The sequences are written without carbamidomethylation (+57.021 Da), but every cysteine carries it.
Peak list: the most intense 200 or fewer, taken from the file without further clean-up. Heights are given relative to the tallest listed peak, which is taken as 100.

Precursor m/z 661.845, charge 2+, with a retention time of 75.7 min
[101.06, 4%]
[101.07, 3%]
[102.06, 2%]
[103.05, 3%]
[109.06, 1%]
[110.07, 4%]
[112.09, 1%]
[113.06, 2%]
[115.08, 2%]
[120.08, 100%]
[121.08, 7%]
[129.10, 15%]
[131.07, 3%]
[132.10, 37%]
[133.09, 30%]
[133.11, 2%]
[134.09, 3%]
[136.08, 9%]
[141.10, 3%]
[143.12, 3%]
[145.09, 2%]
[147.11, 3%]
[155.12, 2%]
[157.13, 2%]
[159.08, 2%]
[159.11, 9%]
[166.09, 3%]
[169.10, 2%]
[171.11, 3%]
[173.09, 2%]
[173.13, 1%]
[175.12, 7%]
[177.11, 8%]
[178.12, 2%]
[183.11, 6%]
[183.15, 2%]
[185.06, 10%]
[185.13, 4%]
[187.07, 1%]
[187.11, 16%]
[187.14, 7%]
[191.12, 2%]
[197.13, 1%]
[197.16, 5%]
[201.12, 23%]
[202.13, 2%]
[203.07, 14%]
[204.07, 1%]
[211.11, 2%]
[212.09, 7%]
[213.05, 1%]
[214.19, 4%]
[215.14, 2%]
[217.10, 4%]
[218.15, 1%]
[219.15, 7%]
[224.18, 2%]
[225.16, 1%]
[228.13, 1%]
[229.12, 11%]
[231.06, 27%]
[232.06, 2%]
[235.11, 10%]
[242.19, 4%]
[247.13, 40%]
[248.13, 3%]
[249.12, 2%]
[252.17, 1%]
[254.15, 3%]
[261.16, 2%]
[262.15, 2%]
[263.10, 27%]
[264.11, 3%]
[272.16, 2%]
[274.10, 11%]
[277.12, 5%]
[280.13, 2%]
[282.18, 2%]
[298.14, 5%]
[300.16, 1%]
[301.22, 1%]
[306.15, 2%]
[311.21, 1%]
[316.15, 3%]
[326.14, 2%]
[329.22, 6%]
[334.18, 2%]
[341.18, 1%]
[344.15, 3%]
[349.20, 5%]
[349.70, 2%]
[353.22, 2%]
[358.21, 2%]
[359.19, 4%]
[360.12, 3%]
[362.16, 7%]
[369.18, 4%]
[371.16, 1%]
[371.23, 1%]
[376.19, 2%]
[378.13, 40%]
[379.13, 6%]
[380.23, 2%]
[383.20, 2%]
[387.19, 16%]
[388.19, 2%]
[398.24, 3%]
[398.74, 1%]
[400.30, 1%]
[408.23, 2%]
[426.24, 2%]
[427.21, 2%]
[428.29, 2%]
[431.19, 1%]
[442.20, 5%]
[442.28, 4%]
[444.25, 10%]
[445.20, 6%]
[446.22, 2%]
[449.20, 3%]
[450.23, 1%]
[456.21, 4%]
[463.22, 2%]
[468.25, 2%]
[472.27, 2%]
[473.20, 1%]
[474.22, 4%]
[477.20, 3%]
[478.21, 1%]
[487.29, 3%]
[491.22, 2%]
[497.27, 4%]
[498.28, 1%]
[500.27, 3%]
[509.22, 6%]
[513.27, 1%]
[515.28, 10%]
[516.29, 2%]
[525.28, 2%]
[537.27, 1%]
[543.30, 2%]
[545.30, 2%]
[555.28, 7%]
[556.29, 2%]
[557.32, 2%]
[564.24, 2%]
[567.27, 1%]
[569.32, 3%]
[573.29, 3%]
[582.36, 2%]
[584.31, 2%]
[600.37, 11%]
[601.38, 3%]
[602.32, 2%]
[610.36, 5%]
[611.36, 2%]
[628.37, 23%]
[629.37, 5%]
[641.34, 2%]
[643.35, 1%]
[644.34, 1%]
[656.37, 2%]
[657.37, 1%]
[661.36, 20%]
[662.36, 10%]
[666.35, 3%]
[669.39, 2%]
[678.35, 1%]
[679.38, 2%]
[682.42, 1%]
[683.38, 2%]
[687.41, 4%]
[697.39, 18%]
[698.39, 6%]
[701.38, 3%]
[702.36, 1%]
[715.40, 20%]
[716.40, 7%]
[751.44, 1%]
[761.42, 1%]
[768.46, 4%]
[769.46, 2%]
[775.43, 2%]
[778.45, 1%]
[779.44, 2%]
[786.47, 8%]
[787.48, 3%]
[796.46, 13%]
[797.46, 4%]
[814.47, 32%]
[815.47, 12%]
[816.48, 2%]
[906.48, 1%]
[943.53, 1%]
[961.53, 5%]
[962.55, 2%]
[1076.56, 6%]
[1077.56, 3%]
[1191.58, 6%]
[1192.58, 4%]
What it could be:
1) KLSDALSVFDDL (0.99)
Mods: none | Calculated monoisotopic mass: 1321.6765 Da | Backbone bonds with an ion: 10 of 11 | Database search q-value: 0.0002 | Observed mass: 1321.675 Da
Assigned peaks: [(120.08, "immonium F"), (121.08, "immonium F M+1"), (132.10, "y1"), (133.11, "y1 M+1"), (157.13, "int AL-CO"), (159.08, "int DA-CO"), (159.11, "int SV-CO"), (169.10, "int SV-H2O"), (173.13, "int LS-CO"), (183.11, "int LS-H2O"), (185.06, "int SD-H2O"), (185.13, "int AL"), (187.07, "int DA"), (187.11, "int SV"), (201.12, "int LS"), (202.13, "int LS M+1"), (203.07, "int SD"), (204.07, "int SD M+1"), (214.19, "a2"), (224.18, "b2-H2O"), (225.16, "b2-NH3"), (229.12, "y2-H2O"), (231.06, "int DD"), (232.06, "int DD M+1"), (235.11, "int FD-CO"), (242.19, "b2"), (247.13, "y2"), (248.13, "y2 M+1"), (254.15, "int ALS-H2O"), (263.10, "int FD"), (264.11, "int FD M+1"), (272.16, "int ALS"), (274.10, "int SDA"), (298.14, "int LSD-H2O"), (300.16, "int DAL"), (301.22, "a3"), (311.21, "b3-H2O"), (316.15, "int LSD"), (329.22, "b3"), (334.18, "int SVF"), (344.15, "y3-H2O"), (349.20, "b7-H2O++"), (349.70, "b7-H2O++ M+1"), (358.21, "b7++"), (362.16, "y3"), (371.23, "int ALSV"), (378.13, "int FDD"), (379.13, "int FDD M+1"), (387.19, "int LSDA"), (388.19, "int LSDA M+1"), (398.74, "b8-H2O++"), (426.24, "b4-H2O"), (444.25, "b4"), (477.20, "int VFDD"), (487.29, "a5"), (491.22, "y4-H2O"), (497.27, "b5-H2O"), (498.28, "b5-H2O M+1"), (509.22, "y4"), (515.28, "b5"), (516.29, "b5 M+1"), (600.37, "a6"), (610.36, "b6-H2O"), (611.36, "b6-H2O M+1"), (628.37, "b6"), (629.37, "b6 M+1"), (687.41, "a7"), (697.39, "b7-H2O"), (698.39, "b7-H2O M+1"), (715.40, "b7"), (716.40, "b7 M+1"), (786.47, "a8"), (787.48, "a8 M+1"), (796.46, "b8-H2O"), (797.46, "b8-H2O M+1"), (814.47, "b8"), (815.47, "b8 M+1"), (816.48, "b8 M+2"), (943.53, "b9-H2O"), (961.53, "b9"), (1076.56, "b10"), (1077.56, "b10 M+1"), (1191.58, "b11"), (1192.58, "b11 M+1")]

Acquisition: Protein cleavage by trypsin. The instrument in this experiment was Q Exactive HF; ions were fragmented by HCD.